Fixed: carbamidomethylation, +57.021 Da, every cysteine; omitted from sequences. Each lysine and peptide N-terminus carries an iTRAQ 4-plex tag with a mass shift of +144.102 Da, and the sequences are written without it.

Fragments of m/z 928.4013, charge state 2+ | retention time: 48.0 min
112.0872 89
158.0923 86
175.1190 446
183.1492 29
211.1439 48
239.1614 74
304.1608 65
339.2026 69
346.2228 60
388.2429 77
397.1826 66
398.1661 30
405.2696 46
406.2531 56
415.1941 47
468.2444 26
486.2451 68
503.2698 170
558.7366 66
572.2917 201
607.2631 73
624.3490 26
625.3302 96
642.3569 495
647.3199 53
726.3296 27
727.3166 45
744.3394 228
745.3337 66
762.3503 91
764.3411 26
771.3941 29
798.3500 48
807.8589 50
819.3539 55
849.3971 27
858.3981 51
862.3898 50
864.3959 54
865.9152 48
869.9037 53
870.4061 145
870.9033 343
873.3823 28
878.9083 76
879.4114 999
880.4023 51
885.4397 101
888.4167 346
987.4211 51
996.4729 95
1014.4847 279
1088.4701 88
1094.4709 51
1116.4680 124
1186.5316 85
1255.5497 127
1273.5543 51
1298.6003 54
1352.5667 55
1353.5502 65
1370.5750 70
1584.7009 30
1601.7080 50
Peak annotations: [(175.1190, "y1"), (304.1608, "y2"), (642.3569, "y5"), (771.3941, "y6"), (885.4397, "y7"), (1014.4847, "y8"), (1186.5316, "y10"), (388.2429, "b2"), (503.2698, "b3"), (158.0923, "y1-NH3"), (415.1941, "y3-NH3"), (624.3490, "y5-H2O"), (625.3302, "y5-NH3"), (996.4729, "y8-H2O"), (1255.5497, "y11-H3PO4"), (1370.5750, "y12-H3PO4"), (486.2451, "b3-NH3"), (572.2917, "b4-H3PO4"), (744.3394, "b6-H3PO4"), (873.3823, "b7-H3PO4"), (987.4211, "b8-H3PO4"), (1116.4680, "b9-H3PO4"), (558.7366, "b9-H3PO4++"), (607.2631, "b10-H3PO4++"), (879.4114, "prec-H3PO4++"), (183.1492, "PI-CO internal"), (211.1439, "PI internal"), (339.2026, "PIQ internal"), (468.2444, "EPIQ internal"), (112.0872, "imm(R-NH3)")]
Assignment: SRDS(+79.97)GDENEPIQER
Estimated probability: 99%
Molecular formula: C67[13C]3H115N23[15N]O33P
Precursor mass error: +0.7 ppm
Share of listed intensity explained: 64%
Backbone bonds with an ion: 9 of 13
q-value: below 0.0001

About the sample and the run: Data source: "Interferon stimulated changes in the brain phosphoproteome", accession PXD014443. In terms of species, the sample is from Mus musculus. Experimental condition: material: primary astrocytes; extract: singly phosphorylated peptides; fraction: 2. The proteins had been digested by trypsin. Which instrument? Q Exactive.